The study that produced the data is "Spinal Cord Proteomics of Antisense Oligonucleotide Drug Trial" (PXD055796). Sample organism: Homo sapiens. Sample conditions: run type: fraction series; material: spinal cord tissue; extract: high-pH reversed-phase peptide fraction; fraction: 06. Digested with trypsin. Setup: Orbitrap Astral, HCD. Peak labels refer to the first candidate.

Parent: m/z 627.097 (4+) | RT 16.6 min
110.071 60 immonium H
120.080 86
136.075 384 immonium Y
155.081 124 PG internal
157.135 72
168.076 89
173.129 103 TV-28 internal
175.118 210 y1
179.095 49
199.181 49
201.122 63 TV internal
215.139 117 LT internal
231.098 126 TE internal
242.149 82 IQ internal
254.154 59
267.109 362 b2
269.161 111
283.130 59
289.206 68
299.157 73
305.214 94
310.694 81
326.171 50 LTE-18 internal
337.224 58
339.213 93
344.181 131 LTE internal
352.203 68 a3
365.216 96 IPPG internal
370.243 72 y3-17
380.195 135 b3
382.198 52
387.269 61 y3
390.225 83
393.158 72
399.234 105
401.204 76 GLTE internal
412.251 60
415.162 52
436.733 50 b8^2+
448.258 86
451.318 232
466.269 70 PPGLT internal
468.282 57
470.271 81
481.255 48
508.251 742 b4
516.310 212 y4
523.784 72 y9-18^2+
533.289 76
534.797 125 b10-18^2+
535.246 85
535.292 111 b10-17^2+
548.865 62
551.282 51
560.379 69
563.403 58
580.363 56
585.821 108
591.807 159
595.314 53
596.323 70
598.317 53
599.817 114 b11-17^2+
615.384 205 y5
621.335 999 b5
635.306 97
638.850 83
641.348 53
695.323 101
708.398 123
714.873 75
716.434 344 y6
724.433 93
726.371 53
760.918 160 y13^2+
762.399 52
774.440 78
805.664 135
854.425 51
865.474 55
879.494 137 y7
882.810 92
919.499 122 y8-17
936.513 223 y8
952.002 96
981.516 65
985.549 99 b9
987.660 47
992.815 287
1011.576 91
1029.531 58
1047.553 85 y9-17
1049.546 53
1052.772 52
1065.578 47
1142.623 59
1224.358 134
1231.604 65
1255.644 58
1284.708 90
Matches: {"(+42.01)-SHIQIPPGLTELLQGYTVEVLR": "99%"}
Formula: C114H185N29O34; Explained intensity: 54%; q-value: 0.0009; Protein: cAMP-dependent protein kinase type II-alpha regulatory subunit (PRKAR2A, P13861); Organism: Homo sapiens; Observed mass: 2504.359 Da; Stretches of unproven order: S1-H2, P6-G8, T10-Q14, V20-L21